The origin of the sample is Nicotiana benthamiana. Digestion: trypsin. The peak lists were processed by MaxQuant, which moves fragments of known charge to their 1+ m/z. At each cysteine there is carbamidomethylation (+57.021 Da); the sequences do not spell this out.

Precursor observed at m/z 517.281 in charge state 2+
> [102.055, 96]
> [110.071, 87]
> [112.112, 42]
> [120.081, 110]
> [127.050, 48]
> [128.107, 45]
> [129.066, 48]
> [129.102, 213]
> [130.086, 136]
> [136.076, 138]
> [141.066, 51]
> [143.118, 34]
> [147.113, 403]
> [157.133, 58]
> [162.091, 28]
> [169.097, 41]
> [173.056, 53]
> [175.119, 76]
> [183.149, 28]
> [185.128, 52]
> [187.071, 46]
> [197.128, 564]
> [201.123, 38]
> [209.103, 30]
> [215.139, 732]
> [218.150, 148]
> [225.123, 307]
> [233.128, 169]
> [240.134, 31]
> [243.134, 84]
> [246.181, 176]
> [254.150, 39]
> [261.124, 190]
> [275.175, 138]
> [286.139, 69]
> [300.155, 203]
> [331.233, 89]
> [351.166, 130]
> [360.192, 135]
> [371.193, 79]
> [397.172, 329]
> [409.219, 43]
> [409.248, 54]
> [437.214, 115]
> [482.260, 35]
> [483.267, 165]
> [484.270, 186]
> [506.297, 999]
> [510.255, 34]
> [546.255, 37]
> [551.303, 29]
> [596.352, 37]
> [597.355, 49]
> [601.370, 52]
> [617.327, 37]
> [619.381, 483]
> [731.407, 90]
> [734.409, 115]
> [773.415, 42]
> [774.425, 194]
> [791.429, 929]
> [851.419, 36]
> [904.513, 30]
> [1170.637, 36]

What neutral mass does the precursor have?
1032.547 Da; that is (m/z − 1.00728) times 2.

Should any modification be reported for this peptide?
Negative.

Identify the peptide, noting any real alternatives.
ELGDLPYVK
Confidence: very high, 99%

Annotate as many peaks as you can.
102.055 (a_1+); 129.102 (y_1-H2O+); 130.086 (y_1-NH3+); 136.076 (Y immonium); 147.113 (y_1+); 173.056 (int. GD); 215.139 (a_2+); 225.123 (b_2-H2O+); 233.128 (int. PY-CO); 243.134 (b_2+); 246.181 (y_2+); 261.124 (int. PY); 286.139 (int. LGD); 300.155 (b_3+); 360.192 (int. PYV); 397.172 (b_4-H2O+); 409.248 (y_3+); 506.297 (y_4+); 510.255 (b_5-H2O+); 619.381 (y_5+); 734.409 (y_6+); 773.415 (y_7-H2O+); 791.429 (y_7+); 904.513 (y_8+)